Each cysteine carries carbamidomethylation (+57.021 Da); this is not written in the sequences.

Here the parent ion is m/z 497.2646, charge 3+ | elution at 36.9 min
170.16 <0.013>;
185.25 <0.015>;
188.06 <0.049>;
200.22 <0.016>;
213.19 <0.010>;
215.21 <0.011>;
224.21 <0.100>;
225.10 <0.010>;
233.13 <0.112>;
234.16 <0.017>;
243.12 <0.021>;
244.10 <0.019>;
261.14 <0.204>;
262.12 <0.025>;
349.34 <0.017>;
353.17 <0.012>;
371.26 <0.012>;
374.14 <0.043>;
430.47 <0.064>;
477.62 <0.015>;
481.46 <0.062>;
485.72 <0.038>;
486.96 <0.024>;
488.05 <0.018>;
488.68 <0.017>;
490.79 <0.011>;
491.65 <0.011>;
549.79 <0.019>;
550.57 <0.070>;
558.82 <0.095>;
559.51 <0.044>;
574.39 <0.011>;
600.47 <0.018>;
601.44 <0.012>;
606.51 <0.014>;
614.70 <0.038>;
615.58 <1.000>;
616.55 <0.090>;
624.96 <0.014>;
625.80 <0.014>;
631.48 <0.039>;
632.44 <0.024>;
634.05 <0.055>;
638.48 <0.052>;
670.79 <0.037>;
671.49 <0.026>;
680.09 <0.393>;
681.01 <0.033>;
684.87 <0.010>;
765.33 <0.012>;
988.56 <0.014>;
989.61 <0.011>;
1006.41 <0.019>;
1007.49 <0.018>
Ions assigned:
y2 224.21
y7 2+ 430.47
y9 2+ 558.82
y10 2+ 615.58
y11 2+ 680.09
b2 261.14
b3 374.14
b5 631.48
b10 2+ 634.05
b2-H2O 243.12
a2 233.13
Assignment: MELQEMQLK[+6.0201]EAK[+6.0201]
Conf.: 0.99
Modifications: a heavy SILAC label on K9 and a heavy SILAC label on K12
Chemical formula: C50[13C]12H108N16O21S2
Calculated mass: 1488.7719 Da
Precursor mass error: +0.1 ppm
Bonds covered: 5 of 11
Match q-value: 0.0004
Observed mass: 1488.772 Da
Residues whose order the peaks leave open: Q4-E5, M6-E10, A11-K12

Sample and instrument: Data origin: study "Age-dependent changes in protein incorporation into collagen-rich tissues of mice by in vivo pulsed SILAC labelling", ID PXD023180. This one is from Mus musculus. Conditions of this sample: treatment: pulsed SILAC heavy lysine diet. The sample was digested using trypsin. The technique used to fragment the peptides was CID. Fragment m/z values are accurate only to about 0.5.